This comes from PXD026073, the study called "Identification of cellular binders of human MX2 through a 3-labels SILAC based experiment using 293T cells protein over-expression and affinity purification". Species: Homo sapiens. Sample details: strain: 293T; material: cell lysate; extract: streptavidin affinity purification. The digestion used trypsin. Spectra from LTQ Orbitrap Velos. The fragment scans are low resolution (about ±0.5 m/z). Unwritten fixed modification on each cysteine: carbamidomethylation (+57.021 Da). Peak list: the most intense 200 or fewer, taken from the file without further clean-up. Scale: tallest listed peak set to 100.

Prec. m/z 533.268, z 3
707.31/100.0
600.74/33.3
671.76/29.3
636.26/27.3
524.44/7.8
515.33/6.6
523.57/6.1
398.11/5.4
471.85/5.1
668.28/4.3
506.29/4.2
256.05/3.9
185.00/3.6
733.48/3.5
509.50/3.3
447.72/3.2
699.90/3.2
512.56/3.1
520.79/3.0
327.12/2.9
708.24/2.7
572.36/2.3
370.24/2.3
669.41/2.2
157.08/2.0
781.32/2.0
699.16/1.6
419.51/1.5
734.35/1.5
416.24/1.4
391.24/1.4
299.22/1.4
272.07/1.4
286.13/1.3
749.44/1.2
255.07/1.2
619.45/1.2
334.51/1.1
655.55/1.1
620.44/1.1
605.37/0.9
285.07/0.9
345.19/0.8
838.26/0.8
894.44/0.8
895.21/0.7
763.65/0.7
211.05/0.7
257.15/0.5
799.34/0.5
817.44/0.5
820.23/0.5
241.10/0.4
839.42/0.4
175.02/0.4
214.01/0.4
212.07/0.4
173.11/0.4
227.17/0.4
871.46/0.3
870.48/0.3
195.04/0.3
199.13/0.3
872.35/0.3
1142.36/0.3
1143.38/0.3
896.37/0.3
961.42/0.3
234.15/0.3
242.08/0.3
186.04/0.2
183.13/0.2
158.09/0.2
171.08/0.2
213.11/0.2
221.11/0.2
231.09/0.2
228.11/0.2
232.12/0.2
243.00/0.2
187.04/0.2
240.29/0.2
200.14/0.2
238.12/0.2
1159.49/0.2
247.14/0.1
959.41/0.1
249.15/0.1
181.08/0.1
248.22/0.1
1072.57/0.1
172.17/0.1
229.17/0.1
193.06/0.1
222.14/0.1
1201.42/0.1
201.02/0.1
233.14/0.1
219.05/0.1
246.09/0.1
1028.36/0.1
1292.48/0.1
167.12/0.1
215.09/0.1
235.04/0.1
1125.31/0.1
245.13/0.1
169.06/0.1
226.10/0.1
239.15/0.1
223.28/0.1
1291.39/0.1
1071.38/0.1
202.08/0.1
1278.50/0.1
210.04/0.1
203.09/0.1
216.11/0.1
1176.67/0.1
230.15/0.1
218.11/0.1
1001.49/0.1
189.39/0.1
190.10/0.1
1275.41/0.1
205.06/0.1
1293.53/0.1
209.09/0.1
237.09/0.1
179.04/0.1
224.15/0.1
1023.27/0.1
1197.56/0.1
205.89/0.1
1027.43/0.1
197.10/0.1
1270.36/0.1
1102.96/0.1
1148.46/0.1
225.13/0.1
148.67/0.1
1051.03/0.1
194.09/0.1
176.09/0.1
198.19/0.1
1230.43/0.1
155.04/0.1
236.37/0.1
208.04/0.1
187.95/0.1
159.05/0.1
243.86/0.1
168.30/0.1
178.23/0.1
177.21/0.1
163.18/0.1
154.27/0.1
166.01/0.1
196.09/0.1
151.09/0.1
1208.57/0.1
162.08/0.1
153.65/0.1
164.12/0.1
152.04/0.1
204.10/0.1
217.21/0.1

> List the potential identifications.
ALAAQNIVEDMEQR[+10.0083]
Reliability: 98%

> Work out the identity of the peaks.
256.05 (b3+), 327.12 (b4+), 506.29 (y8-H2O++), 515.33 (y8++), 572.36 (y9++), 636.26 (y10++), 671.76 (y11++), 707.31 (y12++ or b13++)

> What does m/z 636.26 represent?
Peak m/z 636.26 -> y10++: the last 10 residues (QNIVEDMEQR), charge 2+.

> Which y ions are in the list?
y8, y9, y10 and y11.

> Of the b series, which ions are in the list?
b3 and b4.

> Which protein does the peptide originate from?
UDP-N-acetylhexosamine pyrophosphorylase (UAP1, Q16222), residues 229 to 242.